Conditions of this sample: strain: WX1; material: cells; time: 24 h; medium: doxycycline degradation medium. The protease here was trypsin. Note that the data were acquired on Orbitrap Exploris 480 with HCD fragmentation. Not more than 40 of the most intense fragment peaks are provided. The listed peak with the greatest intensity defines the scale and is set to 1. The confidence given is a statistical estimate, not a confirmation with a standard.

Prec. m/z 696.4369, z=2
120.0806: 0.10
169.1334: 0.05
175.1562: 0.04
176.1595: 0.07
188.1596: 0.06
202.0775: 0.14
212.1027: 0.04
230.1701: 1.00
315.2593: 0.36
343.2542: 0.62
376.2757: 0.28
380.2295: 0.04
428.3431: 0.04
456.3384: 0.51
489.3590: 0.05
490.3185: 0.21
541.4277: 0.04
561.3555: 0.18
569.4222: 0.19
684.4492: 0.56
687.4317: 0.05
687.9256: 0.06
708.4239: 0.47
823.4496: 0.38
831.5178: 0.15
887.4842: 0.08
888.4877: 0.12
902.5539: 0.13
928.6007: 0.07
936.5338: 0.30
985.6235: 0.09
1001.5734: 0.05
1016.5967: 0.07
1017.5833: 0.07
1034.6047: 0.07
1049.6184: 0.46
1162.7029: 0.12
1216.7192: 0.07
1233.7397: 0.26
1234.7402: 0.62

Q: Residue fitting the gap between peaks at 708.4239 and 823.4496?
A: Taking the difference yields 115.0257, in agreement with aspartate (D), residue mass 115.0269.

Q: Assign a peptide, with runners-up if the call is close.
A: [+229.1629]-ILIDFANK[+229.1629] (prob. 99%)

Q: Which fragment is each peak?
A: y1 = 376.2757; y2 = 490.3185; y3 = 561.3555; y4 = 708.4239; y5 = 823.4496; y6 = 936.5338; y7 = 1049.6184; b1 = 343.2542; b2 = 456.3384; b3 = 569.4222; b4 = 684.4492; b5 = 831.5178; b6 = 902.5539; b7 = 1016.5967; a1 = 315.2593; a2 = 428.3431; a3 = 541.4277; precursor-H2O++ = 687.4317; precursor-NH3++ = 687.9256; imm(F) = 120.0806; tag ion = 230.1701

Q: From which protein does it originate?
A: non-specific protein-tyrosine kinase (EU348_16755, A0A411DQV5, Chryseobacterium indologenes), residues 723 to 730.

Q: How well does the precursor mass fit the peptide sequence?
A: Theoretical m/z 696.4368; mass error +0.2 ppm.